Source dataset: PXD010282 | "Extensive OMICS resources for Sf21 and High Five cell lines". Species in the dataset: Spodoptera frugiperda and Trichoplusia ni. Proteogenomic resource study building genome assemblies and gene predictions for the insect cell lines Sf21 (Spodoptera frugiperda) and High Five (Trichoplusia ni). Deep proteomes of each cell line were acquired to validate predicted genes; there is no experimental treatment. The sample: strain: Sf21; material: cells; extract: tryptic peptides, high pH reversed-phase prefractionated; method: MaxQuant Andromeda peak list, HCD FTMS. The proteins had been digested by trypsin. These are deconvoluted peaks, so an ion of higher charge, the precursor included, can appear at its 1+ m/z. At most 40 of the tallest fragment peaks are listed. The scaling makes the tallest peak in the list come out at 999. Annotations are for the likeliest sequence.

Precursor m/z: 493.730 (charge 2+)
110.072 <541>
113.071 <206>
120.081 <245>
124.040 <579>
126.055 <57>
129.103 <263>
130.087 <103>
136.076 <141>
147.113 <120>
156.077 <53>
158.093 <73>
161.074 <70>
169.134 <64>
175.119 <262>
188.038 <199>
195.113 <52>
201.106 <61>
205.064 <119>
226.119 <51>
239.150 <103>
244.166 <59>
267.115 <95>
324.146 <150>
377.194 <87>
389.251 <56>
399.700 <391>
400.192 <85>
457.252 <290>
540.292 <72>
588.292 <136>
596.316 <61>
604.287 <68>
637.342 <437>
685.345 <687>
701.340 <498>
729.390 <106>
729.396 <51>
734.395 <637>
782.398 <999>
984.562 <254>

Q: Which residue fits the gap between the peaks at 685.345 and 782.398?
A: Observed 97.053, residue mass 97.053, matched to proline (P).

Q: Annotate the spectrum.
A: y1 at 175.119; y5 at 457.252; y6 at 588.292; y7 at 685.345; y8 at 782.398; b2 at 205.064; y1-NH3 at 158.093; int(GPA) at 226.119

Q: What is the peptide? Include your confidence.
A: GM(+15.99)PPMGPAGR, 0.98

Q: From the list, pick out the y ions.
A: y1, y5, y6, y7 and y8.

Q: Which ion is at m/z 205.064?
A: m/z 205.064: b2, the first 2 residues (GM), charge 1+.

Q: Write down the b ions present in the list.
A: b2.

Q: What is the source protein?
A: SFRICE_001523 (SFRICE_001523, A0A2H1VGH6, Spodoptera frugiperda), residues 264 to 273; it is shared, with other genes numbering 2.